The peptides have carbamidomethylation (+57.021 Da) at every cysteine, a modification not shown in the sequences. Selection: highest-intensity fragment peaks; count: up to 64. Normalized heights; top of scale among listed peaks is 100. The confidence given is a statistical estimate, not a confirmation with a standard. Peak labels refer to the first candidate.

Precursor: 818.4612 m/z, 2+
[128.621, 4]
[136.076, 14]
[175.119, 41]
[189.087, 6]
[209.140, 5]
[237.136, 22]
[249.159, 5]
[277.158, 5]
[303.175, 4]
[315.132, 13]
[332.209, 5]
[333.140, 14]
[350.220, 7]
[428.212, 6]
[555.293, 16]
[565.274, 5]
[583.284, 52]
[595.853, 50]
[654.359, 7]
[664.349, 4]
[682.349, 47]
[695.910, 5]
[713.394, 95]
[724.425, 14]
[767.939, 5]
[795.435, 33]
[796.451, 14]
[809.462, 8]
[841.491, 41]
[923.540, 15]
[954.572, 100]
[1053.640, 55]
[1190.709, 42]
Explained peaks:
175.119	y1
189.087	b2
209.140	HV-CO internal
237.136	HV internal
315.132	b4-H2O
333.140	b4
350.220	IHV internal
428.212	b5-H2O
565.274	b6-H2O
583.284	b6
595.853	y10^2
654.359	a7
682.349	b7
695.910	y12^2
713.394	y6
724.425	y13^2
767.939	y14^2
795.435	b8
809.462	precursor-H2O^2
841.491	y7
954.572	y8
1053.640	y9
1190.709	y10
Peptide candidates:
1. TSGSIHVLKPAQLER - 0.99
Modifications: none
Theoretical neutral mass: 1634.9104 Da
Intensity explained: 89%

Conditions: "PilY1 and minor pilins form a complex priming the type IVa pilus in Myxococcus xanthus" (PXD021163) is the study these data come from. Sample source (organism): Myxococcus xanthus DK 1622. The sample: strain: DK1622 derivative. Proteins were digested with trypsin. Which instrument? Q Exactive.